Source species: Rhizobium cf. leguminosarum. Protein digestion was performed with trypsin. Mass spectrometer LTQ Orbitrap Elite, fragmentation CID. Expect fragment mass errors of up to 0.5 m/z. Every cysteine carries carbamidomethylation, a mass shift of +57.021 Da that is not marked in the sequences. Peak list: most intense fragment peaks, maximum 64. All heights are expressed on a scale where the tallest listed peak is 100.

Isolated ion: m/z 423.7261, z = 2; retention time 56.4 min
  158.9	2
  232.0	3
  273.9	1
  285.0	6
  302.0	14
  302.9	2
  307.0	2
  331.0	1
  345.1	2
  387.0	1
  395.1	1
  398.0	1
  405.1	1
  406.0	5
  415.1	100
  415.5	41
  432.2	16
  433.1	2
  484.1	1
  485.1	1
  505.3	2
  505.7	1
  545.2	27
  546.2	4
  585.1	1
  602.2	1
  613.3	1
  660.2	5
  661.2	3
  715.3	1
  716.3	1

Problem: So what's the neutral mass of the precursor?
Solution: 845.438 Da, found by subtracting 1.00728 from the m/z and multiplying the difference by 2.

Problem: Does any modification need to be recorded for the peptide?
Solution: No, there is none to report.

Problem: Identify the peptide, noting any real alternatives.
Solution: WDISIGR
Match confidence: 99%
Runners-up: none

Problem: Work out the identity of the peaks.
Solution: 415.5 prec-NH3++; 545.2 y5; 432.2 y4; 302.0 b2; 285.0 b2-NH3; 660.2 y6; 546.2 y5 13C; 232.0 y2; 661.2 y6 13C; 433.1 y4 13C

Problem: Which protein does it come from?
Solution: DUF945 family protein (GR204_07760, A0A6P0B208, Rhizobium leguminosarum), residues 463 to 469; the same sequence is also encoded elsewhere (other genes: 1).